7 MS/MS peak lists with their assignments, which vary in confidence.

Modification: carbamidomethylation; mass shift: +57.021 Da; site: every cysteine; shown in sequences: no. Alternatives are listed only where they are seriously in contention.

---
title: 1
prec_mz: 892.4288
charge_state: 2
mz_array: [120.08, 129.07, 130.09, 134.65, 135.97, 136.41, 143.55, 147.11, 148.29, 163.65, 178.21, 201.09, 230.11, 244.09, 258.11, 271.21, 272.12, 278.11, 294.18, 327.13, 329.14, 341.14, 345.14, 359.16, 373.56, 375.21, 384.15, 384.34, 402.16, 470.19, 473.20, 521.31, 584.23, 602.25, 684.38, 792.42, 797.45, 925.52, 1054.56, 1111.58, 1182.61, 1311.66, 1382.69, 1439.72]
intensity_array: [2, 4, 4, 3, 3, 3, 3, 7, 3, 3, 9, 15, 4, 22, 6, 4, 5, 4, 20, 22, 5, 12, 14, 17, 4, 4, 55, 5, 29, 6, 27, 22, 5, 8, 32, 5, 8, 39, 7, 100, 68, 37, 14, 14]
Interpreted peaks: y1+ +K (147.11) | y2+ +F (294.18) | y4+ +NL (521.31) | y5+ +Y (684.38) | y6+ +L (797.45) | y8+ +GA (925.52) | y9+ +E (1054.56) | y10+ +G (1111.58) | y11+ +A (1182.61) | y12+ +E (1311.66) | y13+ +A (1382.69) | y14+ +G (1439.72) | b2+ +[+43.0058]-AE (244.09) | b3+ +T (345.14) | b4+ +G (402.16) | b5+ +A (473.20) | b6+ +E (602.25) | y1-NH3+ (130.09) | b3-H2O+ (327.13) | b4-H2O+ (384.15) | b6-H2O+ (584.23) | internal GA (129.07) | internal AE (201.09) | internal TGA (230.11) | internal GAE (258.11) | internal AEA (272.12) | internal YN (278.11) | internal GAEA (329.14) | internal ETGA (359.16) | immonium F (120.08)
Match: [+43.0058]-AETGAEAGEGALYNLFK (80%); else something else (20%)
Precursor neutral mass: 1782.843 Da

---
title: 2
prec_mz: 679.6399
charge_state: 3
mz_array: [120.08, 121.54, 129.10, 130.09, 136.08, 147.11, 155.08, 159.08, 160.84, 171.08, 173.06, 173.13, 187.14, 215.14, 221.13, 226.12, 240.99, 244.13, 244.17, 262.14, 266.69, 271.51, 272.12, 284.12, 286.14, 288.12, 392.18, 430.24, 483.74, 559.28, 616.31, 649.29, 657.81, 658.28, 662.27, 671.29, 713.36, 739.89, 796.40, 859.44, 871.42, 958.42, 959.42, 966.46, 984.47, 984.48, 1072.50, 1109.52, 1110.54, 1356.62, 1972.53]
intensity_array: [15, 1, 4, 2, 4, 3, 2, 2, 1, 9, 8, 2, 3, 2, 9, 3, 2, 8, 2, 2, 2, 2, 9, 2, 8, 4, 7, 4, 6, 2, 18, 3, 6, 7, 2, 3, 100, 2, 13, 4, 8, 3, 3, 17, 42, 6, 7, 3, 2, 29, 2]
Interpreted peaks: y4+ (430.24) | y5+ +E (559.28) | y6+ +G (616.31) | y7+ +P (713.36) | y9+ +GT (871.42) | y10+ +P[+15.9949] (984.47) | b2+ +GD (173.06) | y8-H2O+ (796.40) | y10-H2O+ (966.46) | y10-H2O++ (483.74) | internal PG (155.08) | internal TG (159.08) | internal P[+15.9949]G (171.08) | internal P[+15.9949]GT (272.12) | internal PGE (284.12) | internal TGE (288.12) | immonium F (120.08)
Match: GDTGEMGSIGFP[+15.9949]GTPGETGPR selected as M+1 (90%)
Theoretical neutral mass: 2034.8953 Da; Bonds covered: 7 of 20; Organism: Trichoplusia ni; Precursor neutral mass: 2035.898 Da (M+1 peak)

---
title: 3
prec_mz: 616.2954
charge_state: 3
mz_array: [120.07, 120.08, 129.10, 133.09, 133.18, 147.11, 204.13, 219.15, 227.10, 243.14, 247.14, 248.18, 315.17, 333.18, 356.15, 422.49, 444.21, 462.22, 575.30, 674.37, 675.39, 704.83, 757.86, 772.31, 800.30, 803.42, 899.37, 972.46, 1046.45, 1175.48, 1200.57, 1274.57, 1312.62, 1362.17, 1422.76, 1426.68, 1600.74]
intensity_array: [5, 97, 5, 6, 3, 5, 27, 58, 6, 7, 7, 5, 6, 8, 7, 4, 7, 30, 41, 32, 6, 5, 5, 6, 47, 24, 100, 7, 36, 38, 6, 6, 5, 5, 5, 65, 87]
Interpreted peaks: y1+ +K (147.11) | y2+ +G (204.13) | y3+ +E (333.18) | y4+ +E (462.22) | y5+ +I (575.30) | y6+ +V (674.37) | y7+ +E (803.42) | y10+ +E[+21.9819]VF (1200.57) | y12+ +PE (1426.68) | y14+ +SS (1600.74) | b2+ +FV (247.14) | y1-H2O+ (129.10) | y3-H2O+ (315.17) | y4-H2O+ (444.21) | y12-H2O++ (704.83) | a2+ (219.15) | internal PE (227.10) | internal IE (243.14) | immonium F (120.08)
Match: FVSSPEEVFEVIEEGK and a sodium ion in place of a proton (+21.982 Da), position not fixed by the fragments (90%)
Precursor neutral mass: 1845.864 Da

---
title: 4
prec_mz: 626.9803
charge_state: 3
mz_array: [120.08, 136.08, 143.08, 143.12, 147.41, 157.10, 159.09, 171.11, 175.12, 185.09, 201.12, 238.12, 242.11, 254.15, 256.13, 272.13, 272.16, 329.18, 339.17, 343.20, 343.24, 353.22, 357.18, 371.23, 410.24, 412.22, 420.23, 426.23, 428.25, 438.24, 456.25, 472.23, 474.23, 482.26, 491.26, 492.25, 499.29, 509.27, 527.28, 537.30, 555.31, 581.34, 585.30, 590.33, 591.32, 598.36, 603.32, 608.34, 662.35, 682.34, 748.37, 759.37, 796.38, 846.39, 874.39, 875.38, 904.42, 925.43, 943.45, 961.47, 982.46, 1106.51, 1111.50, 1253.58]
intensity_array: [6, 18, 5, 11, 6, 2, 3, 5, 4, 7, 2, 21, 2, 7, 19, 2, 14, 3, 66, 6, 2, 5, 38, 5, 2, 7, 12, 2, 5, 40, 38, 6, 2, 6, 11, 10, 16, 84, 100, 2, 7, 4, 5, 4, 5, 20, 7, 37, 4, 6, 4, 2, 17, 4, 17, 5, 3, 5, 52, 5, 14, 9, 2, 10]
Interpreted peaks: y1+ +R (175.12) | y5+ (591.32) | y6+ +A (662.35) | y7+ +D[-18.0106] (759.37) | y8+ +S (846.39) | y9+ +P (943.45) | y9++ (472.23) | y10+ +Y (1106.51) | y11+ +F (1253.58) | b2+ +AV (171.11) | b5+ +PSA (426.23) | b6+ +T (527.28) | y4-H2O+ (474.23) | y9-H2O+ (925.43) | b6-H2O+ (509.27) | b7-H2O+ (608.34) | a2+ (143.12) | a6+ (499.29) | internal PS-CO (157.10) | internal PS (185.09) | internal TV (201.12) | internal PSA-H2O (238.12) | internal ATV-H2O (254.15) | internal PSA (256.13) | internal ATV (272.16) | internal PSAT (357.18) | internal PSATV (456.25) | internal PSATVF (603.32) | immonium F (120.08) | immonium Y (136.08)
Match: AVPSATVFYPSD[-18.0106]AVSTER (75%); else AVPSATVFYPS[-18.0106]DAVSTER (15%)
The doubt is over which residue is modified.
Organism: Trichoplusia ni; Precursor neutral mass: 1877.919 Da

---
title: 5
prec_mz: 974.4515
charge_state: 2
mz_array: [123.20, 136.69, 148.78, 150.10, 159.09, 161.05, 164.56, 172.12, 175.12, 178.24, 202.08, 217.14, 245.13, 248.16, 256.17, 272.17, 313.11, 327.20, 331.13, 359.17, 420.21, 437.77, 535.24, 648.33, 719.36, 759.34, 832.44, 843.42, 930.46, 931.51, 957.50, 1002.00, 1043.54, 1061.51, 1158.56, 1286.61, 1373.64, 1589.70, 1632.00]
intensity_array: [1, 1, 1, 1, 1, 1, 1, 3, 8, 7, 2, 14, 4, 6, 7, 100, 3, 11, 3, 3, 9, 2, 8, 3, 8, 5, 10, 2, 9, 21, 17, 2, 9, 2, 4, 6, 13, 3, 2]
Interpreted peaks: none
Match: unidentified
Precursor neutral mass: 1946.888 Da

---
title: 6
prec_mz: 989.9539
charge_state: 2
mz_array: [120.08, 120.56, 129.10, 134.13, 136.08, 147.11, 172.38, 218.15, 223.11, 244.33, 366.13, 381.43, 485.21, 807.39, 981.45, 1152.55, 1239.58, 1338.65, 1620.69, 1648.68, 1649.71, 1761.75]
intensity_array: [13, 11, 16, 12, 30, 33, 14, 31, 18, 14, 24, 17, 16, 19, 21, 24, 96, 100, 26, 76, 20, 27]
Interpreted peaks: y1+ +K (147.11) | y2+ +A (218.15) | y10+ (1152.55) | y11+ +S (1239.58) | y12+ +V (1338.65) | y14++ +FQ (807.39) | b3+ +YSD (366.13) | b14+ (1648.68) | b15+ +I (1761.75) | y1-H2O+ (129.10) | a2+ (223.11) | precursor-NH3++ (981.45) | immonium F (120.08) | immonium Y (136.08)
Match: YSDFQVSEINEQGEIAK with a sodium ion in place of a proton (+21.982 Da) (unlocalised) (40%); else something else (60%)
Precursor neutral mass: 1977.893 Da

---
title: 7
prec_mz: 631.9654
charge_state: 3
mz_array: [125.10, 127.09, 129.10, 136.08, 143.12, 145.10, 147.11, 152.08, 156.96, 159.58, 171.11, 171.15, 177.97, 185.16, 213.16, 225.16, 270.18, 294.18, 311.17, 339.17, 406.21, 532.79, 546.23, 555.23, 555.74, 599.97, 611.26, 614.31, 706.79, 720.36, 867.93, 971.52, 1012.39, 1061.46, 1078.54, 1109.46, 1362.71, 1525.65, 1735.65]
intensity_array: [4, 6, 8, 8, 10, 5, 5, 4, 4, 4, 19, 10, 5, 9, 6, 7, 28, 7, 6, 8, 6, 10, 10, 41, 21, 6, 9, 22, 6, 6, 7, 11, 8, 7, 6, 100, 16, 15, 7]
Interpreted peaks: y1+ +K (147.11) | y9+ (1012.39) | y10+ +P (1109.46) | y10++ (555.23) | y13++ +SSE (706.79) | y14+ +L (1525.65) | b2+ +GL (171.11) | b3+ +V (270.18) | y1-H2O+ (129.10) | y10-H2O++ (546.23) | a2+ (143.12) | internal LV-CO (185.16) | internal LV (213.16)
Match: GLVVLSSEPGETDHN[-17.0265]NDK (20%); else GLVVLSSEPGETDHNN[-17.0265]DK (20%); else something else (60%)
The doubt is over which residue is modified.
Precursor neutral mass: 1892.874 Da

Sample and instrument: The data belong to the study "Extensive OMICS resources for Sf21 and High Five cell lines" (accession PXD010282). Species listed for the study: Spodoptera frugiperda and Trichoplusia ni. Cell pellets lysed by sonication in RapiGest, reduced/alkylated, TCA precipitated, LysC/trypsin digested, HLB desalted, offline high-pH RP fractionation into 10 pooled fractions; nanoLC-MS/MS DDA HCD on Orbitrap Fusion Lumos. The peptides result from digestion with trypsin. Peaks come from MaxQuant's processed lists, in which most multiply charged fragments are given as 1+.